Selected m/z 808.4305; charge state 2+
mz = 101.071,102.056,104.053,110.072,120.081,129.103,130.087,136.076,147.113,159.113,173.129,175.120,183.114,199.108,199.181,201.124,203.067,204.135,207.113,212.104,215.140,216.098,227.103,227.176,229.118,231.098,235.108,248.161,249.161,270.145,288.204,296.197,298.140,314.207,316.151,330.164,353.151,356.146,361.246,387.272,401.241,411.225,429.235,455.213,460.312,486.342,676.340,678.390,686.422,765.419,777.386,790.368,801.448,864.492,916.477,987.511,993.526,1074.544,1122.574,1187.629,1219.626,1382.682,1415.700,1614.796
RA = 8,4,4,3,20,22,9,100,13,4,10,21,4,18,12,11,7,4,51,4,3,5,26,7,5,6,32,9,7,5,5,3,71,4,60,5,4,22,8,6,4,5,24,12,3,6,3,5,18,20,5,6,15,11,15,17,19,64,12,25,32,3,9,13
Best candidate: DSLLISADDAEVVLR - near certain, 99%
Mods: none
Chemical formula: C69H118N18O26
Source protein: Midasin (MDN1, Q9NU22)
Protein positions: 2131-2145
Protein's organism: Homo sapiens
Measured neutral mass: 1614.846 Da
Residues the ladder does not order: D1-S2, A10-E11
Peak identities: 298.140 [b3-H2O]; 1074.544 [y10]; 316.151 [b3]; 1187.629 [y11]; 429.235 [b4]; 175.120 [y1]; 686.422 [y6]; 987.511 [y9]; 801.448 [y7]; 916.477 [y8]; 203.067 [b2]; 486.342 [y4]; 387.272 [y3]; 288.204 [y2]; 411.225 [b4-H2O]; 102.056 [immonium E]; 314.207 [int(SLL)]; 401.241 [a4]; 296.197 [int(SLL-H2O)]

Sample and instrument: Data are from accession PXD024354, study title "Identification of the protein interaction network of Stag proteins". Source organism: Homo sapiens. Sample details: strain: HCT116 RAD21-mAID-mClover OsTIR1; material: chromatin-bound protein immunoprecipitate. Protease: trypsin. Instrument used: Q Exactive. Fragment peaks have been charge-reduced to 1+ wherever their charge could be determined.